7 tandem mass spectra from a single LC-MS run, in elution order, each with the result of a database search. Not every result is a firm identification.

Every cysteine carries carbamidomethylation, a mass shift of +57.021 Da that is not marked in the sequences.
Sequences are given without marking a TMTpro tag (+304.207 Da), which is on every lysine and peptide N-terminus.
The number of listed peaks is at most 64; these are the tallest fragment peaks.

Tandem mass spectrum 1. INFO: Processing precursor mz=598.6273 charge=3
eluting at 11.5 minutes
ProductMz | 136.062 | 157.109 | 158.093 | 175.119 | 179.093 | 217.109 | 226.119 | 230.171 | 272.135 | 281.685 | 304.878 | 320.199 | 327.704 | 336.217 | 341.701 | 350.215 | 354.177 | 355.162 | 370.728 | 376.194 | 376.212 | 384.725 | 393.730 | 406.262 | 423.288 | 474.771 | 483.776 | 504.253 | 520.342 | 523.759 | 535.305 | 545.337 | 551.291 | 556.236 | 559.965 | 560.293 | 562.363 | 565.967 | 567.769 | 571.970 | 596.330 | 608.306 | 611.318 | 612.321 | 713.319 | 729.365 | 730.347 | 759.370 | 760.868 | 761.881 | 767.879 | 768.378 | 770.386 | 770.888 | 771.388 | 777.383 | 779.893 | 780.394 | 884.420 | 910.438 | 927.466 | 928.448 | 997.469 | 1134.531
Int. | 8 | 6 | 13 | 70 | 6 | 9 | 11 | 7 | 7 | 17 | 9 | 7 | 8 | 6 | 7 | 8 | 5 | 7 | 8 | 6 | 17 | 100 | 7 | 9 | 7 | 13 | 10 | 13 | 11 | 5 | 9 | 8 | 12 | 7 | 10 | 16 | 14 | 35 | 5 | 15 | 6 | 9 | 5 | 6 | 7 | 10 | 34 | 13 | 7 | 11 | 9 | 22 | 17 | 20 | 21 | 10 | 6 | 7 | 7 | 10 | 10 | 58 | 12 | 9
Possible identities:
1. TRHSPT(ph)PQ(deam)QSNR: about even, 50%
2. TRHSPT(ph)PQQ(deam)SNR: less likely, 15%
3. none of these: less likely, 35%
Ions assigned for the leading candidate: 157.11 [y1-H2O], 158.09 [y1-NH3], 175.12 [y1], 272.14 [y2-NH3], 281.69 [b2(2+)], 341.70 [b3-NH3(2+)], 350.22 [b3(2+)], 355.16 [internal PQ(deam)Q], 376.19 [y3], 384.73 [b4-H2O(2+)], 393.73 [b4(2+)], 406.26 [b1], 483.78 [b6-H3PO4(2+)], 504.25 [y4], 523.76 [b6-H2O(2+)], 545.34 [b2-NH3], 556.24 [internal PQ(deam)QSN], 562.36 [b2], 565.97 [p-H3PO4(3+)], 567.77 [y10-H3PO4(2+)], 713.32 [y6-NH3], 730.35 [y6], 910.44 [y8-H3PO4], 997.47 [y9-H3PO4], 1134.53 [y10-H3PO4]

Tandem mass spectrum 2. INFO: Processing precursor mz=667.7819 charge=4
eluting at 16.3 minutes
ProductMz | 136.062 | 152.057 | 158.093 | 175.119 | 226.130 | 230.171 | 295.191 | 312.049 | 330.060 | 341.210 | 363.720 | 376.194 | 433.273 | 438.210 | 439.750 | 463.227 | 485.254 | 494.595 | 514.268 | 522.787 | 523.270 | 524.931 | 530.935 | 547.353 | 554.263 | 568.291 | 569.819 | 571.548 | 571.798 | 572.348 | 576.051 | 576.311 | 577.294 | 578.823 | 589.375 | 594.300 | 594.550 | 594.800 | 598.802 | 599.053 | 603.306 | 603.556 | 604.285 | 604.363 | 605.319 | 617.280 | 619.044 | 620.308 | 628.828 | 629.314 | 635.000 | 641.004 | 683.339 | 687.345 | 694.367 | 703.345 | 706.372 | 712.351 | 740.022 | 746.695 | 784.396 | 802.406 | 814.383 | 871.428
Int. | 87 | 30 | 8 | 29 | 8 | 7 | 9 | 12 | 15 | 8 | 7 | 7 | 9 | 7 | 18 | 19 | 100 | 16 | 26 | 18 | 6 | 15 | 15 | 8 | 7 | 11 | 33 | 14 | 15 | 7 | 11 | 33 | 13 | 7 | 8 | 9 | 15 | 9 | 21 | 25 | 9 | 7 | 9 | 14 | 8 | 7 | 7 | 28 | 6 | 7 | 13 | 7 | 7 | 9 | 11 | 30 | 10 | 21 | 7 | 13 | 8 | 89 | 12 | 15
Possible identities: unknown

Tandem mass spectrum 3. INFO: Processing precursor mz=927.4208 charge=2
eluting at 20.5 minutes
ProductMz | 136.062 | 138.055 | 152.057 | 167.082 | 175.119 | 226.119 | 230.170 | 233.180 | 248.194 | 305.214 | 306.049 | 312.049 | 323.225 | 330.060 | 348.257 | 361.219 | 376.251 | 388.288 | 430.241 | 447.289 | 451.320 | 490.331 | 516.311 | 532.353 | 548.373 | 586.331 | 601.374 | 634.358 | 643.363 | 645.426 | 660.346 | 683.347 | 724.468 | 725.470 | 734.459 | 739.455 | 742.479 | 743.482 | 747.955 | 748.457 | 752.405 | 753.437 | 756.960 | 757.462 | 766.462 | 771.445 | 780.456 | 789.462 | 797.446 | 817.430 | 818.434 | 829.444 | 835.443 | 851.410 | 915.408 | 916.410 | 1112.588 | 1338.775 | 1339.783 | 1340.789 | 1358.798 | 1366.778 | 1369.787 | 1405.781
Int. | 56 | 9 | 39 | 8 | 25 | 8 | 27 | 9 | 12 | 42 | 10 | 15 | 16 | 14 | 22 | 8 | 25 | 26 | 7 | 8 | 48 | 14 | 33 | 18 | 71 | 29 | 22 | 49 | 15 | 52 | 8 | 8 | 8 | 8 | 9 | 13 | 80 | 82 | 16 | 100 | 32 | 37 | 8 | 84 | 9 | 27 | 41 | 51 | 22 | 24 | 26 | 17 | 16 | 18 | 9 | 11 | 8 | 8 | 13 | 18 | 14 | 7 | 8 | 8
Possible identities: not identified

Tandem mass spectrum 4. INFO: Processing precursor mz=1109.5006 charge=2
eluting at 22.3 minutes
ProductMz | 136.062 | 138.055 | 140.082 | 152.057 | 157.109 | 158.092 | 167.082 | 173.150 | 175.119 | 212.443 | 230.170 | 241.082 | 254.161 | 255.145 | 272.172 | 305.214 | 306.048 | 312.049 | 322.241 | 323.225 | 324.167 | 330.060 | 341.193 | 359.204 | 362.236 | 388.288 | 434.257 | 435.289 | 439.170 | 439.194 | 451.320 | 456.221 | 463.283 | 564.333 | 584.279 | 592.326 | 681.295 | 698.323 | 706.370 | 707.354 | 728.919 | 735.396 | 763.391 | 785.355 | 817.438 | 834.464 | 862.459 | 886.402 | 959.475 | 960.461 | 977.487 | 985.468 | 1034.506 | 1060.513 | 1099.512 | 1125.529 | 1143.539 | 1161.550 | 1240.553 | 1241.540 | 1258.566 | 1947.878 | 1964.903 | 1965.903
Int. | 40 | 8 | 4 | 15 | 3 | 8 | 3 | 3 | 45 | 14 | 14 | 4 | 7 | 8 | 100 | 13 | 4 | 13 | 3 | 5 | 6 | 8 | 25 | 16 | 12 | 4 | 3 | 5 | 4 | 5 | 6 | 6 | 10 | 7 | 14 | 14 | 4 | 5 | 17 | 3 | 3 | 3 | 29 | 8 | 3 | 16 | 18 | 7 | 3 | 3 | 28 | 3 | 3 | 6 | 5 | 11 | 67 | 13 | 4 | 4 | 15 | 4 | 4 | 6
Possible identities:
1. GTENGVN(deam)GT(ph)VTSNGADSPR: highly likely, 85%
2. none of these: less likely, 15%
Monoisotopic mass: 2216.9871 Da
Stretches of unproven order: T9-D16
Ions assigned: 157.11 [y1-H2O], 158.09 [y1-NH3], 175.12 [y1], 254.16 [y2-H2O], 255.15 [y2-NH3], 272.17 [y2], 305.21 [tag ion], 341.19 [y3-H2O], 359.20 [y3], 362.24 [b1], 435.29 [a2], 456.22 [y4-H2O], 463.28 [b2], 564.33 [a3], 584.28 [y6-H2O], 592.33 [b3], 698.32 [y7-H2O], 706.37 [b4], 735.40 [a5], 763.39 [b5], 785.36 [y8-H2O], 834.46 [a6], 862.46 [b6], 886.40 [y9-H2O], 959.48 [b7-H2O], 960.46 [b7-NH3], 977.49 [b7], 985.47 [y10-H2O], 1034.51 [b8], 1060.51 [p-H3PO4(2+)], 1143.54 [y12-H3PO4], 1258.57 [y13-H3PO4]

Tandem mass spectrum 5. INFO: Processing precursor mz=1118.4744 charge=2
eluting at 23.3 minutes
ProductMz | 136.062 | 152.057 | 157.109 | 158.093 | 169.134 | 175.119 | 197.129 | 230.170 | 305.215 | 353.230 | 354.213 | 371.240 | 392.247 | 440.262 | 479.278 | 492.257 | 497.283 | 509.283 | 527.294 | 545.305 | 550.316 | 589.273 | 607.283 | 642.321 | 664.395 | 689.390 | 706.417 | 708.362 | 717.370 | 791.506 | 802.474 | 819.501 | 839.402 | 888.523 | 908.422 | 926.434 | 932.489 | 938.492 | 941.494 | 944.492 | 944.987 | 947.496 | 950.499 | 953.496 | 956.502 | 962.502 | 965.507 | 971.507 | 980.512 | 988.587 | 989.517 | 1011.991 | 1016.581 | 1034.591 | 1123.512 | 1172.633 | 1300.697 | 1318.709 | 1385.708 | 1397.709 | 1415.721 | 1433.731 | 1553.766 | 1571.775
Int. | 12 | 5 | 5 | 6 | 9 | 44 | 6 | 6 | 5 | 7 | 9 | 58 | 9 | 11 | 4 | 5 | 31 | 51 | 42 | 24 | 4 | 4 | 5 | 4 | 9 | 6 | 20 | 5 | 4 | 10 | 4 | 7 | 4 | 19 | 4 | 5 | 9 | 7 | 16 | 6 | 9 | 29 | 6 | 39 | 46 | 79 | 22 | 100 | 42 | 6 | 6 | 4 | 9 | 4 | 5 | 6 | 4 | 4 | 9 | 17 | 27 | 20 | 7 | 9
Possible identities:
1. SSARLS(ph)QSS(ph)QDSS(ph)PVR: less likely, 20%
2. SSARLS(ph)QS(ph)SQDSS(ph)PVR: less likely, 20%
3. SSARLS(ph)QSSQDS(ph)S(ph)PVR: less likely, 20%
4. SSARLSQS(ph)S(ph)QDSS(ph)PVR: less likely, 15%
5. none of these: less likely, 25%
Ions assigned for the leading candidate: 157.11 [y1-H2O], 158.09 [y1-NH3], 175.12 [y1], 305.22 [tag ion], 353.23 [y3-H2O], 354.21 [y3-NH3], 371.24 [y3], 392.25 [b1], 440.26 [y4-H3PO4], 479.28 [b2], 527.29 [y5-H3PO4], 550.32 [b3], 642.32 [y6-H3PO4], 689.39 [b4-NH3], 706.42 [b4], 791.51 [a5], 802.47 [b5-NH3], 819.50 [b5], 888.52 [b6-H3PO4], 1016.58 [b7-H3PO4]

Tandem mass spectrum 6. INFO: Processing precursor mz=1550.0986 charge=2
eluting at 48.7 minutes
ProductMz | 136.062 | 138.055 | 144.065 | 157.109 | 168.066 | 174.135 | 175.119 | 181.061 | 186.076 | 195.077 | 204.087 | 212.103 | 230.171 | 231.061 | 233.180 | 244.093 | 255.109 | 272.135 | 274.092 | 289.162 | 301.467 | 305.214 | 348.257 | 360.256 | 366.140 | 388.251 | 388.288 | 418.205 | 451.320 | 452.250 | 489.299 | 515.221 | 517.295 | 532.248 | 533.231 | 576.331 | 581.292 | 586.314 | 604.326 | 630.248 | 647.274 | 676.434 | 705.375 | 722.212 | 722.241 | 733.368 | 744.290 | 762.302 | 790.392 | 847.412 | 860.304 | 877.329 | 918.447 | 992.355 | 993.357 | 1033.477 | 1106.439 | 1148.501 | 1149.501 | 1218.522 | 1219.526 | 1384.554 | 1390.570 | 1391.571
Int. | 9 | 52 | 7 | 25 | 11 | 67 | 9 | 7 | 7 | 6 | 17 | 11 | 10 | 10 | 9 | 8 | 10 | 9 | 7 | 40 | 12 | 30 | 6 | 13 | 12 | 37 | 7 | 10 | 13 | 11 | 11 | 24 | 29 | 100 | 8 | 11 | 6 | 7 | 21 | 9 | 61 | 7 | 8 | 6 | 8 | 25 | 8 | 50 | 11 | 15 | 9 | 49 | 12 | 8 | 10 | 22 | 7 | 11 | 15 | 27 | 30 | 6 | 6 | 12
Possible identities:
1. MES(ph)EAGADDSAEEGDLLDDDDNEDR via the M+2 peak: about even, 55%
2. MESEAGADDS(ph)AEEGDLLDDDDNEDR via the M+2 peak: less likely, 15%
3. none of these: less likely, 30%
Ions assigned for the leading candidate: 157.11 [y1-H2O], 175.12 [y1], 272.14 [y2-H2O], 515.22 [y4-H2O], 533.23 [y4], 630.25 [y5-H2O], 860.30 [y7-H2O], 993.36 [y8], 1106.44 [y9], 1219.53 [y10], 1391.57 [y12]

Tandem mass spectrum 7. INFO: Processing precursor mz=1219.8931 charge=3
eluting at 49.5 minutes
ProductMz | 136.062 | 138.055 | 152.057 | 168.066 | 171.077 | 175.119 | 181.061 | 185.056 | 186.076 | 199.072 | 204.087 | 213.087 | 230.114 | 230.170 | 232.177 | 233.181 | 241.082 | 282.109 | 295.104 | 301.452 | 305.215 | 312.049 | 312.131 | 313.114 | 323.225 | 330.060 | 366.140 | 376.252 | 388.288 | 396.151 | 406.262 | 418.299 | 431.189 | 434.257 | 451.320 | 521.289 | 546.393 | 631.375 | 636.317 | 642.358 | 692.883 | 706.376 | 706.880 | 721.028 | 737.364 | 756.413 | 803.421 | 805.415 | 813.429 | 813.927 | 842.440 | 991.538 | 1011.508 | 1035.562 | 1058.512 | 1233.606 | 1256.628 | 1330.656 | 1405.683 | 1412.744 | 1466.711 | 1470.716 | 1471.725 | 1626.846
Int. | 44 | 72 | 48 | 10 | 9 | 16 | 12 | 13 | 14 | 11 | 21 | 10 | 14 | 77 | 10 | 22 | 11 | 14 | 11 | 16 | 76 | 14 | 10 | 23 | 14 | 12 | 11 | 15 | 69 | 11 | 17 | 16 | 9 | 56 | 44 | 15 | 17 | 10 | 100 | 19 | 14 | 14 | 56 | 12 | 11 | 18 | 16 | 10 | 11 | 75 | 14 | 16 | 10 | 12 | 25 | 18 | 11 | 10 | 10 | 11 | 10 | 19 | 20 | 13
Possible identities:
1. ESDTKNEVN(deam)GT(ph)SEDIKSEGDT(ph)QSN: highly likely, 85%
2. none of these: less likely, 15%
Monoisotopic mass: 3656.6437 Da
Stretches of unproven order: K5-N6, T11-N24
Ions assigned: 305.22 [tag ion], 406.26 [a1], 431.19 [y4-H3PO4], 434.26 [b1], 521.29 [b2], 636.32 [b3], 642.36 [b6(2+)], 706.88 [b7(2+)], 737.36 [b4], 756.41 [b8(2+)], 805.42 [b9-NH3(2+)], 813.93 [b9(2+)], 842.44 [b10(2+)], 1412.74 [b7], 1470.72 [b18-NH3(2+)], 1626.85 [b9]

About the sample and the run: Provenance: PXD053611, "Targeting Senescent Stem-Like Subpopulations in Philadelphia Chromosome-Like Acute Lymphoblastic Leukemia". The sample originates from Mus musculus. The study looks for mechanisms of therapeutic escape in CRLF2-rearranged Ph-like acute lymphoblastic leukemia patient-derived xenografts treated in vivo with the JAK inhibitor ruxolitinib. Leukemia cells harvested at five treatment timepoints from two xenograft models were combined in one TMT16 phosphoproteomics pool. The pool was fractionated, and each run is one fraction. Cells were lysed, digested, desalted and labelled with TMT16, then pooled. The pool was separated by high-pH HPLC into 40 fractions concatenated to 20. Phosphopeptides were enriched with TiO2 and analysed on a Q Exactive HF. Sample conditions: run type: fraction series; material: leukemia cells from xenograft; health: CRLF2-rearranged Ph-like B-cell acute lymphoblastic leukemia; treatment: ruxolitinib in vivo; extract: TiO2 phosphopeptide enrichment; mixed channels: ruxolitinib 0, 3, 7, 28, 56 days in two xenograft models; fraction: 7. The proteins had been digested by trypsin. The fragmentation method was HCD, and the measurements were made on Q Exactive HF.